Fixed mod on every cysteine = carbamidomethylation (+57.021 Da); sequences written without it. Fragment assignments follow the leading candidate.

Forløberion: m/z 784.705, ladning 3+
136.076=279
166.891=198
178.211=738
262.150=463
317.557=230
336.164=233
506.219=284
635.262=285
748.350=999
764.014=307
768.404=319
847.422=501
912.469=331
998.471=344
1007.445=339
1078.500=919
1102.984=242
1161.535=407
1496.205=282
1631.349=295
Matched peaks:
- 136.076: imm(Y)
- 262.150: y2
- 506.219: y4
- 635.262: y5
- 748.350: y6
- 847.422: y7
- 998.471: b9
- 1007.445: y8
- 1078.500: y9
- 1161.535: b10
Call: KPADLQEESYIACVLEEDSR
Probability correct: 0.90
Chemical formula: C99H158N26O38S
Calculated monoisotopic mass: 2351.0951 Da
Bond coverage: 9 of 19
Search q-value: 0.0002

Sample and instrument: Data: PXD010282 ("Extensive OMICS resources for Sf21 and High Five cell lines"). Organisms in this study: Spodoptera frugiperda and Trichoplusia ni. Conditions of this sample: strain: High Five; material: cells; extract: tryptic peptides, high pH reversed-phase prefractionated; method: MaxQuant Andromeda peak list, HCD FTMS. Digested with trypsin. Where isotope peaks gave a fragment's charge, it was converted to its singly charged m/z.